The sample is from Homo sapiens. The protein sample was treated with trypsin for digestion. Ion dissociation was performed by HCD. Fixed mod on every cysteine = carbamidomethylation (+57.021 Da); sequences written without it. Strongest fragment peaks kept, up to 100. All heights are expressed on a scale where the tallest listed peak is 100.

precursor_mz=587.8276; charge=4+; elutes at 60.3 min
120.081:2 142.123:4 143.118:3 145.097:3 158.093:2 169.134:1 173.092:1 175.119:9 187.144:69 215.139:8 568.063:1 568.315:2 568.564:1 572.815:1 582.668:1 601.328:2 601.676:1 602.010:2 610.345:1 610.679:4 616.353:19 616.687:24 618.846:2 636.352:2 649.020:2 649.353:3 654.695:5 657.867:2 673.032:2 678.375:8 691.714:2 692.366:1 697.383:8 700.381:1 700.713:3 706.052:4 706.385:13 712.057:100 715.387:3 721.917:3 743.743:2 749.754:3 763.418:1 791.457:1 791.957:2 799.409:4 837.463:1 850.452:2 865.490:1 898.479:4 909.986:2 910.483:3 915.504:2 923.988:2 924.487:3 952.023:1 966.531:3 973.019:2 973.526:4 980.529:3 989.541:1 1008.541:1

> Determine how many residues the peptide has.
Residues: 19.

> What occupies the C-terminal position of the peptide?
Arginine [R].

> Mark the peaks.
{"175.119": "y1 +R", "636.352": "y5", "799.409": "y6 +Y", "898.479": "y7 +V", "601.328": "y9++ +FR", "657.867": "y10++ +L", "721.917": "y11++ +K", "582.668": "y13+++ +FR", "616.353": "y14+++ +T", "654.695": "y15+++ +D", "678.375": "y16+++ +A", "712.057": "y17+++ +T", "749.754": "y18+++ +I", "215.139": "b2 +TI", "158.093": "y1-NH3", "649.353": "y10-NH3++", "791.457": "y12-NH3++", "915.504": "y14-NH3++", "973.019": "y15-NH3++", "1008.541": "y16-NH3++", "187.144": "a2", "145.097": "int(TA-CO)", "173.092": "int(TA)", "120.081": "Imm-F", "616.687": "y14+++ M+1", "791.957": "y12-NH3++ M+1", "973.526": "y15-NH3++ M+1"}

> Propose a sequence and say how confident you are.
TITADTFRKLFRVYSNFLR (near certain, 99%)

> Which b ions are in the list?
b2.

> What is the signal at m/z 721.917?
m/z 721.917 is identified as y11++, representing the last 11 residues (KLFRVYSNFLR), charge 2+.

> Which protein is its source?
Erythropoietin (EPO, P01588), residues 159 to 177.